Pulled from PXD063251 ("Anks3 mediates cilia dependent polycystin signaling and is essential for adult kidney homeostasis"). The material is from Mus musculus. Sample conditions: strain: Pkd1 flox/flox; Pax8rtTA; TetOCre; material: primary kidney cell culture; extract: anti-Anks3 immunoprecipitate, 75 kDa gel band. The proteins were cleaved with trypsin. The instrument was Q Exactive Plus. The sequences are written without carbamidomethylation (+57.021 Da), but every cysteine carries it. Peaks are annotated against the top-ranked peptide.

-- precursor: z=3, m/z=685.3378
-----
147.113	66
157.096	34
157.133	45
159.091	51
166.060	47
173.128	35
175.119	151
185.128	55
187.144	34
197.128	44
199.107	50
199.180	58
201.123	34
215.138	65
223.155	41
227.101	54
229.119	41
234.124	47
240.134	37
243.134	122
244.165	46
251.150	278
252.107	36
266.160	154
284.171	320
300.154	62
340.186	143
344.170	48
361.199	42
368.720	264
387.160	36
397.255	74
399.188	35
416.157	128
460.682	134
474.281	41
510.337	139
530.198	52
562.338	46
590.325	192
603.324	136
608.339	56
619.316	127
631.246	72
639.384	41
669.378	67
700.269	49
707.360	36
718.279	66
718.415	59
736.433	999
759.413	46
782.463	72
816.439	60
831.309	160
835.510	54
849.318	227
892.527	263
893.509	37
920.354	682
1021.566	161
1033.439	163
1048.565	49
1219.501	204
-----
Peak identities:
147.113	y1 +K
284.171	y2 +H
397.255	y3 +L
510.337	y4 +L
639.384	y5 +E
736.433	y6 +P
368.720	y6(2+)
835.510	y7 +V
892.527	y8 +G
1021.566	y9 +E
416.157	b3 +DYH
530.198	b4 +N
631.246	b5 +T
718.279	b6 +S
849.318	b7 +M
920.354	b8 +A
460.682	b8(2+)
1033.439	b9 +L
1219.501	b11 +EG
266.160	y2-H2O
700.269	b6-H2O
831.309	b7-H2O
157.096	int GV
157.133	int AL-CO
185.128	int AL
197.128	int VP
199.107	int PE-CO
215.138	int LE-CO
227.101	int PE
243.134	int LE
252.107	int HN
300.154	int LEG
340.186	int PEL
590.325	int PELLH
Top hit: DYHNTSMALEGVPELLHK [0.99]
Matched intensity: 74% | Bonds covered: 15 of 17 | Protein's organism: Mus musculus | Observed mass: 2052.992 Da
Probable co-eluting peptide: LHSSPQMAAQHNM[+15.9949]VDDGSGGVEIWR, charge 4, m/z 685.32; its peaks: y1 175.119, b2 251.150, y2 361.199, y3 474.281, y4 603.324, y6 759.413, y7 816.439